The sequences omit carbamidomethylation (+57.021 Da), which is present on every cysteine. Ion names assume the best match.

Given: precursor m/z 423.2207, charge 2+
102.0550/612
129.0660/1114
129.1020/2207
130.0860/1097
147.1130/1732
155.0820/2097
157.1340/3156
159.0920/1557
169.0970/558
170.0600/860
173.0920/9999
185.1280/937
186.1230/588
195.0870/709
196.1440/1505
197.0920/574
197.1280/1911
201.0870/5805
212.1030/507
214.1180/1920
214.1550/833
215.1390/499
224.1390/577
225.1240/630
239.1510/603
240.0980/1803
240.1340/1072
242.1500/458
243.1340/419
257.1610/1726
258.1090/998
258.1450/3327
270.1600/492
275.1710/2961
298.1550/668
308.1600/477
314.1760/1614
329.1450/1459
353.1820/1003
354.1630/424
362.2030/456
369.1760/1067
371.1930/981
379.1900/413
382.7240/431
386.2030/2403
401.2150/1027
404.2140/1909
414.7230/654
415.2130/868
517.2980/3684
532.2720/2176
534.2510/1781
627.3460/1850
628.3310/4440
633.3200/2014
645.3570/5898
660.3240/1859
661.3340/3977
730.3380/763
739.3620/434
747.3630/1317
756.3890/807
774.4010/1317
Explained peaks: 102.0550 [immonium E], 129.1020 [y1-H2O], 130.0860 [y1-NH3], 147.1130 [y1], 173.0920 [a2], 201.0870 [b2], 214.1550 [int QL-CO], 215.1390 [int LE-CO], 225.1240 [int LE-H2O], 240.0980 [int EQ-H2O], 242.1500 [int QL], 243.1340 [int LE], 257.1610 [y2-H2O], 258.1090 [int EQ], 258.1450 [y2-NH3], 275.1710 [y2], 314.1760 [y5-H2O 2+], 329.1450 [b3], 353.1820 [int EQL-H2O], 371.1930 [int EQL], 379.1900 [y6-NH3 2+], 386.2030 [y3-H2O], 404.2140 [y3], 517.2980 [y4], 627.3460 [y5-H2O], 628.3310 [y5-NH3], 645.3570 [y5], 756.3890 [y6-H2O], 774.4010 [y6]
Best match: AEQLEQK [99%]
Mods: none
Elemental formula: C35H60N10O14
Theoretical neutral mass: 844.4290 Da
Explained intensity: 60%
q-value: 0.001
Precursor neutral mass: 844.427 Da
Order taken from the database: none

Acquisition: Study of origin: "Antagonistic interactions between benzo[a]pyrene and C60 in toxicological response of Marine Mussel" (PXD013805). The sample derives from Mytilus galloprovincialis. Sample details: material: digestive gland. Protease used: trypsin. The spectra were recorded on LTQ Orbitrap Velos.